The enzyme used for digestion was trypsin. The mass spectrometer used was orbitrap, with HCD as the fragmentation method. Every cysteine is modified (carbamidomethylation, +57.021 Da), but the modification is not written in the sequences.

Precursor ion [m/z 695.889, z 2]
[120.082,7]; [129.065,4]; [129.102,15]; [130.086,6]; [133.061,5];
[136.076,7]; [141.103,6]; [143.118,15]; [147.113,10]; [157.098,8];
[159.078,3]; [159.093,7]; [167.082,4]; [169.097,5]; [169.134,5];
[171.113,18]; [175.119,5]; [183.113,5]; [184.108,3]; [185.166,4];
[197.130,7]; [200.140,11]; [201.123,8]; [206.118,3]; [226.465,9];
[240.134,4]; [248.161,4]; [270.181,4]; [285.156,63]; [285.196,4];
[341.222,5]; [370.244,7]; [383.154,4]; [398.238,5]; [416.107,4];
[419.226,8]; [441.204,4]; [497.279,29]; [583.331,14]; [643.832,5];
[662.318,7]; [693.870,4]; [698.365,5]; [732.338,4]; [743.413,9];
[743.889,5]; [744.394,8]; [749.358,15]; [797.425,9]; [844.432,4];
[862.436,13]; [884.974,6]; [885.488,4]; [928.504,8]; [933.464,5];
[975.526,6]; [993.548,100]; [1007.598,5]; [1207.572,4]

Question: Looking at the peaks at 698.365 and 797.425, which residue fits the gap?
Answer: The difference is 99.060, which corresponds to valine (V), residue mass 99.068.

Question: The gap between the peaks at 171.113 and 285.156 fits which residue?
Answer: The residue mass of asparagine (N) is 114.043, which matches the gap of 114.043.

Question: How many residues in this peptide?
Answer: Its length is 13 residues.

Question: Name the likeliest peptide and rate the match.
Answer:
1. GINIPVVDHITGR (high)

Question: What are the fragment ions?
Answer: {"a2": 143.118, "TG internal": 159.078, "PV-CO internal": 169.134, "b2": 171.113, "y1": 175.119, "PV internal": 197.130, "b3": 285.156, "a4": 370.244, "b4": 398.238, "y9^2": 497.279, "y5": 583.331, "y6": 698.365, "y7": 797.425, "y9": 993.548}

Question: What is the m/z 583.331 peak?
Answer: m/z 583.331 corresponds to y5, i.e. the last 5 residues (HITGR), charge 1+.

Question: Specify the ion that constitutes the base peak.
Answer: m/z 993.548 is assigned as y9, that is, the last 9 residues (PVVDHITGR), charge 1+.

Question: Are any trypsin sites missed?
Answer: None were missed.

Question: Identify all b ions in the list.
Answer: b2, b3 and b4.